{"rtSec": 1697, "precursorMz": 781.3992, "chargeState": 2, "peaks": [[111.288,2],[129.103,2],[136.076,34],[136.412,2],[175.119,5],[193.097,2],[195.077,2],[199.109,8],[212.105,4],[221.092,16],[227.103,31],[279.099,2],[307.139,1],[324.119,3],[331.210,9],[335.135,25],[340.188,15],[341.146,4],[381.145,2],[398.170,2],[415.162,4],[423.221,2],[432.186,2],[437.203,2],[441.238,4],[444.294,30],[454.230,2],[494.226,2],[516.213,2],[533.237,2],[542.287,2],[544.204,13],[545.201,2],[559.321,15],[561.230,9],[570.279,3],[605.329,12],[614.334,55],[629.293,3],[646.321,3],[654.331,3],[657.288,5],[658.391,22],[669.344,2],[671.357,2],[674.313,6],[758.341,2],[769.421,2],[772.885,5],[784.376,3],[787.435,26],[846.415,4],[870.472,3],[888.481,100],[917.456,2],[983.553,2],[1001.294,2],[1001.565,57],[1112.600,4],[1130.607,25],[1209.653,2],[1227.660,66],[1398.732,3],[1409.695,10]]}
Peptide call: YGNPEITEVDIGVR, probability 99%
Modifications: none; Formula: C68H108N18O24; Theoretical neutral mass: 1560.7784 Da; Mass error: +3.5 ppm; Intensity explained: 93%; Bonds covered: 12 of 13; Protein match: Hydroxylamine reductase (hcp, Q6LZA9); Position in protein: 219-232; Stretches of unproven order: G12-V13
Marked peaks:
y1	175.119
y3	331.210
y4	444.294
y5	559.321
y6	658.391
y7	787.435
y8	888.481
y9	1001.565
y10	1130.607
y11	1227.660
y11++	614.334
y12++	671.357
y13	1398.732
b2	221.092
b3	335.135
b4	432.186
b5	561.230
b6	674.313
y7-H2O	769.421
y8-H2O	870.472
y9-H2O	983.553
y10-H2O	1112.600
y11-H2O	1209.653
y11-H2O++	605.329
b4-NH3	415.162
b5-NH3	544.204
b6-NH3	657.288
b7-NH3	758.341
a2	193.097
a3	307.139
a5	533.237
a6	646.321
precursor-NH3++	772.885
int(PE-CO)	199.109
int(NP)	212.105
int(PE)	227.103
int(PEI)	340.188
int(NPE)	341.146
int(GNPE)	398.170
int(PEIT)	441.238
int(NPEI)	454.230
int(PEITE)	570.279
int(PEITEV)	669.344
immonium Y	136.076

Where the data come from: The study's record names Nitratidesulfovibrio vulgaris str. Hildenborough and Methanococcus maripaludis S2. The sample: treatment: monoculture; material: whole cells; medium: CCMA medium, anaerobic, 37 °C; time: stationary phase. The peptides result from digestion with trypsin. Spectra from Orbitrap Exploris 480, fragmentation method HCD.